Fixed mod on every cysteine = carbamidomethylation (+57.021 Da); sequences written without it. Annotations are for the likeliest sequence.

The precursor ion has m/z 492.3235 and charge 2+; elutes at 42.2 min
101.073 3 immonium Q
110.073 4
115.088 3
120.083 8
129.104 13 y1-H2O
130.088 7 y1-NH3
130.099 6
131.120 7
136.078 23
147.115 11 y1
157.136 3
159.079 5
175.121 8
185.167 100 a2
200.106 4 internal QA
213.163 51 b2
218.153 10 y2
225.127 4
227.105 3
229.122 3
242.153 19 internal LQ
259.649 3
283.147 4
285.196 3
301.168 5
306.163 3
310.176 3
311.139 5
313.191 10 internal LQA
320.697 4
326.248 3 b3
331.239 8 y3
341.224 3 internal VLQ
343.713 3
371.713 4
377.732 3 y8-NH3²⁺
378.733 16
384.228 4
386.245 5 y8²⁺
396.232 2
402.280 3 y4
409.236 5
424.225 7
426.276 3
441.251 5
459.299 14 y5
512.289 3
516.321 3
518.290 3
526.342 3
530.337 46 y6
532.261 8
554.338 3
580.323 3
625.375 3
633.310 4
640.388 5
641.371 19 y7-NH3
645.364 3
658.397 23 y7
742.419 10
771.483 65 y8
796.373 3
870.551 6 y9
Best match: LVLQAGALAK
P(correct): 65%
Also possible: LVIQAGALAK [30%]

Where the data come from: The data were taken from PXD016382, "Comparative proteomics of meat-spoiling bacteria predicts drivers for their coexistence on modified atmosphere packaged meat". Experimental condition: material: bacterial cells; medium: meat simulation medium; time: exponential growth phase. Peptides were generated by digestion with trypsin. Tandem mass spectra were obtained on Q Exactive HF-X by means of HCD fragmentation.